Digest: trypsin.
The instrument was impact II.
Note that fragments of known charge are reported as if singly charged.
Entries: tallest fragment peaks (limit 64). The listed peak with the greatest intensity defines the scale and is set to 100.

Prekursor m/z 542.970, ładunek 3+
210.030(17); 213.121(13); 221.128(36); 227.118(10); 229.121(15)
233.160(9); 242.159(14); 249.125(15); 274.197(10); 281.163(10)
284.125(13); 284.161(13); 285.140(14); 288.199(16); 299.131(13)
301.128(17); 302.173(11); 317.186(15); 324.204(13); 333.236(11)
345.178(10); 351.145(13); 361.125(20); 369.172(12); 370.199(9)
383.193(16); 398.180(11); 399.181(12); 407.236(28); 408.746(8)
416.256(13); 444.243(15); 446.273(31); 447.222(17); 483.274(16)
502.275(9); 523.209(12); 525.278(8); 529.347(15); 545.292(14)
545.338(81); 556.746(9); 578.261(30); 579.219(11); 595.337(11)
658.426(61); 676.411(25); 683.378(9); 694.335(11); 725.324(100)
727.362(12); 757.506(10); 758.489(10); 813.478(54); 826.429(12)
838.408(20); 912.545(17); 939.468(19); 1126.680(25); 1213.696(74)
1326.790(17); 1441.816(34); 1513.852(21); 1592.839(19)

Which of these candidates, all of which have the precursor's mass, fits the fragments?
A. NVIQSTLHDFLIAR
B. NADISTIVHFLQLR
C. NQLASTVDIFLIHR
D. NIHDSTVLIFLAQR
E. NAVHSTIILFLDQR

B, i.e. NADISTIVHFLQLR. Matched b and y ions: 0 for A, 11 for B, 0 for C, 1 for D and 1 for E.

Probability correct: 99%
Matched peaks: y2 at 288.199, y3 at 416.256, y4 at 529.347, y5 at 676.411, y6 at 813.478, y6(2+) at 407.236, y7 at 912.545, y9 at 1126.680, y10 at 1213.696, y11 at 1326.790, y12 at 1441.816, internal-IST-H2O at 284.161, internal-IST at 302.173